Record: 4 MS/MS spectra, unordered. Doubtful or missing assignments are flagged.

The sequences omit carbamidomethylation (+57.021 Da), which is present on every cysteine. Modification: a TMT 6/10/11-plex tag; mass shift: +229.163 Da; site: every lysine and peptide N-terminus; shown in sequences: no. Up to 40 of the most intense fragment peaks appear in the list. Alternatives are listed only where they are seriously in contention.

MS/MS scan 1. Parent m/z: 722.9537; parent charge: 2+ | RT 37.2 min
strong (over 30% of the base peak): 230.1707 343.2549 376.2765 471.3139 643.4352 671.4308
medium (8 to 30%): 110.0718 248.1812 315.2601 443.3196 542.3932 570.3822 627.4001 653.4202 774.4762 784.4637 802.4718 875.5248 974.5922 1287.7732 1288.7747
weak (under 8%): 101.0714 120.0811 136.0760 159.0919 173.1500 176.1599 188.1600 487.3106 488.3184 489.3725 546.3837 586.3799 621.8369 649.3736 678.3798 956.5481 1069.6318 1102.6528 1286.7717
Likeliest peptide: LQVTMPGIK (prob. 99%)
Bond coverage: 8 of 8; Species: Homo sapiens; Order taken from the database: none
Peak assignments: 376.28 y1, 546.38 y3, 643.44 y4, 774.48 y5, 875.52 y6, 974.59 y7, 1102.65 y8, 343.25 b1, 471.31 b2, 570.38 b3, 671.43 b4, 802.47 b5, 956.55 b7, 1069.63 b8, 653.42 b4-H2O, 784.46 b5-H2O, 315.26 a1, 443.32 a2, 542.39 a3, 101.07 imm Q, 230.17 cleaved tag

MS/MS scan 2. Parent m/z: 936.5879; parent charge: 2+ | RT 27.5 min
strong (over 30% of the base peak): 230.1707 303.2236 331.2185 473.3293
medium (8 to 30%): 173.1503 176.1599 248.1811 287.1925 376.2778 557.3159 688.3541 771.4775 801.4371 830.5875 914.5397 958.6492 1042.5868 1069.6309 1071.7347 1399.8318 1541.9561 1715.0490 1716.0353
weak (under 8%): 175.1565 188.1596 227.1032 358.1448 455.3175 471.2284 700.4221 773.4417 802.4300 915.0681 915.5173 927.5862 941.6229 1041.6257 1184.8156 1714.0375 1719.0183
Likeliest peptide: TPEMIIQKPK (prob. 99%)
Bond coverage: 8 of 9; Species: Homo sapiens; Order taken from the database: P2-E3
Peak assignments: 376.28 y1, 473.33 y2, 830.59 y3, 958.65 y4, 1071.73 y5, 1184.82 y6, 1541.96 y9, 771.48 y9++, 331.22 b1, 557.32 b3, 688.35 b4, 801.44 b5, 914.54 b6, 1042.59 b7, 1399.83 b8, 700.42 b8++, 455.32 y2-H2O, 941.62 y4-NH3, 303.22 a1, 773.44 a5, 927.59 parent-H2O++, 227.10 PE internal, 358.14 PEM internal, 471.23 PEMI internal, 230.17 cleaved tag

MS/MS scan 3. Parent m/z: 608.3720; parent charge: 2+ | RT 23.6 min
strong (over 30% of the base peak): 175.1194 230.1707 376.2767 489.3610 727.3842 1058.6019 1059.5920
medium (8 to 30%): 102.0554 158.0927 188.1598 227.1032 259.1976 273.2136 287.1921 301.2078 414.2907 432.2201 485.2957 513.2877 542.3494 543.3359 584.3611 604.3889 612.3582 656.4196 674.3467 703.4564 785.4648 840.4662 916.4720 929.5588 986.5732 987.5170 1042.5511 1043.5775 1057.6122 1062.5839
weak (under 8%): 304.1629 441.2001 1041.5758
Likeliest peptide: GPEVDIK (prob. 50%); alternatively GPEVDLK (prob. 50%)
The I/L forms fit the peaks equally well.
Peak assignments, taking the likeliest candidate: 376.28 y1, 489.36 y2, 604.39 y3, 703.46 y4, 929.56 y6, 287.19 b1, 513.29 b3, 612.36 b4, 727.38 b5, 840.47 b6, 259.20 a1, 485.30 a3, 584.36 a4, 441.20 PEVD internal, 102.06 imm E, 230.17 cleaved tag

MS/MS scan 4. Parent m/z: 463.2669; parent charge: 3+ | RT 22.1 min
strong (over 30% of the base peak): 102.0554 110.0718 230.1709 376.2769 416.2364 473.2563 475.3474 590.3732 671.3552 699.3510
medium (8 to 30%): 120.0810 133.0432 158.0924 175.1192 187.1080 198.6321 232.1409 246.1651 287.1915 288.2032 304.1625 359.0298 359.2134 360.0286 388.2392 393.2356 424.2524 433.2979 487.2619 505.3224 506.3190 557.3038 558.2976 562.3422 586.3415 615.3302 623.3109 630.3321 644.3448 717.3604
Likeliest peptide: GEGPEVDVK (prob. 99%)
Bond coverage: 7 of 8; Species: Homo sapiens; Order taken from the database: P4-E5
Peak assignments: 376.28 y1, 475.35 y2, 590.37 y3, 287.19 b1, 416.24 b2, 473.26 b3, 699.35 b5, 388.24 a2, 671.36 a5, 102.06 imm E, 230.17 cleaved tag

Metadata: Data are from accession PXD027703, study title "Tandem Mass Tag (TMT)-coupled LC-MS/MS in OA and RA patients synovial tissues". Sample source (organism): Homo sapiens. Enzyme: trypsin. Acquired on Q Exactive with HCD.